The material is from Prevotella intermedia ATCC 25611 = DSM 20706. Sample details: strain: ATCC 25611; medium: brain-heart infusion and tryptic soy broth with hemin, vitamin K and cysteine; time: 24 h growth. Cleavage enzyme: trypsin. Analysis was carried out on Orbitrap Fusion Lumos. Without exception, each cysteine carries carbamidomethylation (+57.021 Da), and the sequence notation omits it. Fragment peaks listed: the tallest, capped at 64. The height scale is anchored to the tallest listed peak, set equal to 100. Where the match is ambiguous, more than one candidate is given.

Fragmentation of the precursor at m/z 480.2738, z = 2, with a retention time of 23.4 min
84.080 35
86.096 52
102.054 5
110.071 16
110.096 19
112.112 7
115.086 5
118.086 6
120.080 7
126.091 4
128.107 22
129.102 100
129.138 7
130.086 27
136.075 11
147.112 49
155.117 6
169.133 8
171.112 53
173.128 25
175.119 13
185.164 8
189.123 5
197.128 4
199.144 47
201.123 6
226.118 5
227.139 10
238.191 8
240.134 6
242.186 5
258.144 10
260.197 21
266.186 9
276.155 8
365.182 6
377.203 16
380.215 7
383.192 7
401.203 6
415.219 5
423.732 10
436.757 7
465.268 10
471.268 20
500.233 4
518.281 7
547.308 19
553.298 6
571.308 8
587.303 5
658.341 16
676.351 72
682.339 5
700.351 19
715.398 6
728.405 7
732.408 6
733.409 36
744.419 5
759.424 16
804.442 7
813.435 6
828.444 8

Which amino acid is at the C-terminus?
Residue: lysine (K).

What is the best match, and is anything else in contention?
LGISAEEIK
Certainty: high, 99%
Competing matches: none

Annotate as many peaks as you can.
{"y1-H2O": 129.102, "y6": 676.351, "b2": 171.112, "immonium L/I": 86.096, "y1": 147.112, "immonium K-NH3": 84.080, "y1-NH3": 130.086, "int. IS-CO": 173.128, "y2": 260.197, "precursor-H2O++": 471.268, "b7": 700.351, "y6-H2O": 658.341, "y8++": 423.732, "int. GIS": 258.144, "b3-H2O": 266.186, "y8-H2O": 828.444, "b6": 571.308, "y4": 518.281, "int. GIS-H2O": 240.134, "int. IS": 201.123, "b8": 813.435, "b6-H2O": 553.298, "int. ISAE": 401.203, "y2-H2O": 242.186, "immonium E": 102.054, "y8-NH3++": 415.219, "b7-H2O": 682.339}

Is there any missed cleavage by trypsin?
Count: 0.